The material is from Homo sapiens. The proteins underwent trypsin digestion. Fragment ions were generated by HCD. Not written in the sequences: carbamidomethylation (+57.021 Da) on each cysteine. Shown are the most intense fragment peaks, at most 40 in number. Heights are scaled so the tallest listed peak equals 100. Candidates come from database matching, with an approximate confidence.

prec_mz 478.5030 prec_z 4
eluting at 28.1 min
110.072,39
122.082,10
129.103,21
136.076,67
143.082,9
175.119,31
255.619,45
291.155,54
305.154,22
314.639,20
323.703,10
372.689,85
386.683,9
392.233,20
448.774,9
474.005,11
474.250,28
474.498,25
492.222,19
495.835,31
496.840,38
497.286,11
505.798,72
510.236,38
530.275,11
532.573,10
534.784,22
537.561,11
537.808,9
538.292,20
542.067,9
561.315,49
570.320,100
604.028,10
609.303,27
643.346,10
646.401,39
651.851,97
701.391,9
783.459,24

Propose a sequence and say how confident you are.
HKEDVYENLHTKNKR
ID confidence: 99%
Alternatives: none found

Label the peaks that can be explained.
175.12 → y_1
646.40 → y_5
323.70 → y_5++
783.46 → y_6
392.23 → y_6++
448.77 → y_7++
505.80 → y_8++
570.32 → y_9++
651.85 → y_10++
701.39 → y_11++
510.24 → b_4
255.62 → b_4++
609.30 → b_5
305.15 → b_5++
386.68 → b_6++
497.29 → y_8-NH3++
561.32 → y_9-H2O++
643.35 → y_10-NH3++
492.22 → b_4-H2O
474.01 → prec-H2O++++
474.25 → prec-NH3++++
110.07 → imm. H
136.08 → imm. Y
474.50 → prec-NH3++++ 13C

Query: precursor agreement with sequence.
The mass error is +3.7 ppm, as the calculated m/z is 478.5012.

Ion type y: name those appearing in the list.
y1, y5, y6, y7, y8, y9, y10 and y11.